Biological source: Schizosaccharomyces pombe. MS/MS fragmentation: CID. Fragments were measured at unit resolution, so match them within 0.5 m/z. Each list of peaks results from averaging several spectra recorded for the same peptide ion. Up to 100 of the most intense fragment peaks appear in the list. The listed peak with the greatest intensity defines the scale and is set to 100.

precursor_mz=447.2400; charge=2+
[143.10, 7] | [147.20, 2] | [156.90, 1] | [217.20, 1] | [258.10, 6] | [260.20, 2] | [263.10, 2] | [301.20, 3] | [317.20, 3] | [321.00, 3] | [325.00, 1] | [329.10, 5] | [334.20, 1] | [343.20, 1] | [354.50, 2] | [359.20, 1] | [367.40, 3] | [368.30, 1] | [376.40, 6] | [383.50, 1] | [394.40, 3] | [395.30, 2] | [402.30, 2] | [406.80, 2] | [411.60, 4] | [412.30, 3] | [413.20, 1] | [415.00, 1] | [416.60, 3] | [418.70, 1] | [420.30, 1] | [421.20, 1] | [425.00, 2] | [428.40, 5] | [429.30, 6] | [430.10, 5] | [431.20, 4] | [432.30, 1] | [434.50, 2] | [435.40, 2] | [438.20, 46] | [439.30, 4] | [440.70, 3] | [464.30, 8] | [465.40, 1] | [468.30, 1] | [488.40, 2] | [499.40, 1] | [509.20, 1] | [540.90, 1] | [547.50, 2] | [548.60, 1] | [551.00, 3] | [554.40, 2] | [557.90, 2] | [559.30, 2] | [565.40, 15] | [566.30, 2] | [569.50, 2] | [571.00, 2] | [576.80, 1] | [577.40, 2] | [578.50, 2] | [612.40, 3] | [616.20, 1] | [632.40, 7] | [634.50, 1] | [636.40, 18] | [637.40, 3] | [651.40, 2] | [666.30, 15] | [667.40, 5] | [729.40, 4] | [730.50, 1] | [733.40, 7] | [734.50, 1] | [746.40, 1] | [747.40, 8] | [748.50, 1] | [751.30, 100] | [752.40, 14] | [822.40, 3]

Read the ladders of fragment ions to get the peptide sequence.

From precursor m/z 447.2400 and charge 2+, the neutral mass comes to 892.465 Da.

Beginning at water plus a proton (19.018), read the y ions from the C-terminus:
y1 147.20: +128.18 = K/Q
y2 260.20: +113.00 = L/I
y3 317.20: +57.00 = G
y4 464.30: +147.10 = F
y5 565.40: +101.10 = T
y6 636.40: +71.00 = A
y7 751.30: +114.90 = D
y8 822.40: +71.10 = A
Whole peptide (MH+) minus the last y ion: 71.07 = A

b ions, from the N-terminus, starting at a proton (1.007):
b2 143.10: +142.09 = possibly A + A
b3 258.10: +115.00 = D
b4 329.10: +71.00 = A
b ion 747.40: +418.30 = a gap that this step does not resolve
MH+ less water exceeds the last b ion by 128.06, corresponding to K/Q

The peptide AADATFGLK is the match, with a theoretical mass of 892.465 Da. Caveat: nothing in these steps tells L from I or K from Q.

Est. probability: 99%
Explained peaks:
* 147.20 = y1
* 260.20 = y2
* 317.20 = y3
* 464.30 = y4
* 565.40 = y5
* 636.40 = y6
* 751.30 = y7
* 822.40 = y8
* 143.10 = b2
* 258.10 = b3
* 329.10 = b4
* 747.40 = b8
* 733.40 = y7-H2O
* 729.40 = b8-H2O
* 301.20 = a4
* 438.20 = precursor-H2O++
* 465.40 = y4 M+1
* 566.30 = y5 M+1
* 637.40 = y6 M+1
* 730.50 = b8-H2O M+1
* 734.50 = y7-H2O M+1
* 748.50 = b8 M+1
* 752.40 = y7 M+1